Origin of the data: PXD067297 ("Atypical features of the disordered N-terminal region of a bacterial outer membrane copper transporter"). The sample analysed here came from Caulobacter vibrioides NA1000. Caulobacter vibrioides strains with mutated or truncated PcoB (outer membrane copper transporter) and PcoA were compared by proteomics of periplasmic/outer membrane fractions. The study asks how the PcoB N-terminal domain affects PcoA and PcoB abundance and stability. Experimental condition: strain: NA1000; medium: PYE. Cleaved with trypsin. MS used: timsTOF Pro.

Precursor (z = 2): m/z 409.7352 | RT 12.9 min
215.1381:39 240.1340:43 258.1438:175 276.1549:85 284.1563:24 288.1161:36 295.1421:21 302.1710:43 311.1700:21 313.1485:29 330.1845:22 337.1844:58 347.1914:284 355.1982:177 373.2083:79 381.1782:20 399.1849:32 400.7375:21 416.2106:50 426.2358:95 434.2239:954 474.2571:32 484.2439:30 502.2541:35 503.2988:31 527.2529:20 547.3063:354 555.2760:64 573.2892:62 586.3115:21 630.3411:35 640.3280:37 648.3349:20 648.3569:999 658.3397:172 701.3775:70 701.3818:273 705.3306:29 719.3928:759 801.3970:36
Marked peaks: 215.1381 is int TI, 258.1438 is y2-H2O, 276.1549 is y2, 288.1161 is int SAE, 302.1710 is int TIS, 347.1914 is y3, 373.2083 is int ATIS, 416.2106 is y4-H2O, 434.2239 is y4, 547.3063 is y5, 630.3411 is y6-H2O, 648.3569 is y6, 701.3818 is y7-H2O, 719.3928 is y7
Possible sequences:
* VATISAEK 0.99
Theoretical neutral mass: 817.4545 Da
Share of listed intensity explained: 77%
Backbone bonds with an ion: 6 of 7
From protein: Beta sliding clamp (dnaN, B8GXP6)
Position in protein: 276-283
Residues the ladder does not order: E7-K8